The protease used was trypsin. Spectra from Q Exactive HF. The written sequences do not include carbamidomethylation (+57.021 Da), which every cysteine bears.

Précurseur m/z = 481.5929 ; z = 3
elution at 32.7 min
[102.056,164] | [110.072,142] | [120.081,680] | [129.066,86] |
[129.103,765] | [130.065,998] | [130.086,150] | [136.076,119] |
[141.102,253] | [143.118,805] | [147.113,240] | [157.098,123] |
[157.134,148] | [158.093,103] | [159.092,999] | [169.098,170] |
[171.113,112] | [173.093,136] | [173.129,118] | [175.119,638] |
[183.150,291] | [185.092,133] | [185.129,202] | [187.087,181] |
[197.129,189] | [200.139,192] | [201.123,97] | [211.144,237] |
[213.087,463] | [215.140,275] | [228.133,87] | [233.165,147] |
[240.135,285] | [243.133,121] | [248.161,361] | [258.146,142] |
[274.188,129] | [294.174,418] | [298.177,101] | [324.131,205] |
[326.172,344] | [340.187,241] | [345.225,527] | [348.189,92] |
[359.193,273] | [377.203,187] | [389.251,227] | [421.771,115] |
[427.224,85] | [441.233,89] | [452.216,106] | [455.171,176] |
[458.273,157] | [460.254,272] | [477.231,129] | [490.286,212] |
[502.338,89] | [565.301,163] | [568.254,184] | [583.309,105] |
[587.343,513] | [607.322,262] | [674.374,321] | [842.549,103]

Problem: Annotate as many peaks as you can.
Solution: {"a1": 102.056, "y1-H2O": 129.103, "y1-NH3": 130.086, "y1": 147.113, "imm W": 159.092, "b3-H2O++": 169.098, "b2-H2O": 240.135, "y2": 248.161, "b2": 258.146, "y5++": 294.174, "internal-SPL": 298.177, "internal-PDL": 326.172, "internal-PLE": 340.187, "y3-H2O": 359.193, "y3": 377.203, "internal-PLET": 441.233, "b4-H2O": 452.216, "y4": 490.286, "b5-H2O": 565.301, "b5": 583.309, "y5": 587.343, "y6": 674.374}

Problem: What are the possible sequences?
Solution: EKPDLWSPLETK, very high, 99%

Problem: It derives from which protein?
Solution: Chemosensory protein (Q3LB90, Locusta migratoria), residues 92 to 103 (not unique: other genes encoding it, 1).

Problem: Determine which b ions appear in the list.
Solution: b2 and b5.